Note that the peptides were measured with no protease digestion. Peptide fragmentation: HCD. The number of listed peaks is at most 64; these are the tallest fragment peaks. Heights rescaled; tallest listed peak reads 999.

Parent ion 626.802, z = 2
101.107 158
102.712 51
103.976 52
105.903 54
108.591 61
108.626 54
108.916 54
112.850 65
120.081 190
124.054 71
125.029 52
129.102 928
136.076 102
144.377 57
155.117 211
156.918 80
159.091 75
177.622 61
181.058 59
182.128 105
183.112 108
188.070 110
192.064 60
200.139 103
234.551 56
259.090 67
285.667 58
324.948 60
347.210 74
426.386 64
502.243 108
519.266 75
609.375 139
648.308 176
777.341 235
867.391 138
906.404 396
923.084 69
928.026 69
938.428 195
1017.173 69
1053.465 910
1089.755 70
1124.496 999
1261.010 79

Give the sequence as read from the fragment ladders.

The precursor at m/z 626.802, charge 2+, has a neutral mass of 1251.589 Da.

Series: y; read from: C-terminus; start: water plus a proton (19.018):
y? 519.266: +500.248 = an unassigned stretch
y? 648.308: +129.042 = E
y? 777.341: +129.033 = E
y? 1053.465: +276.124 = a gap that may be E + F (this step gives no order)
y? 1124.496: +71.031 = A
Gap from the last y ion to MH+: 128.10 = K

b ladder, read from the N-terminal end, beginning with a proton (1.007):
b2 200.139: +199.132 = a gap that may be A + K (this step gives no order)
b3 347.210: +147.071 = F

From b 347.210, y 777.341 and the neutral mass: 129.05 = E

From these steps alone: KAFEEE{500.248}.

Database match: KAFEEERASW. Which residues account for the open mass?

500.248: RASW, 500.250 by calculation
Its calculated mass is 1251.588 Da, and the precursor gives 1251.589.

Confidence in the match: high
Peaks accounted for:
y4	519.266
y5	648.308
y6	777.341
y7	906.404
y8	1053.465
y9	1124.496
b2	200.139
b3	347.210
y4-NH3	502.243
b2-H2O	182.128
b2-NH3	183.112
a1	101.107
internal EE	259.090
imm F	120.081
imm W	159.091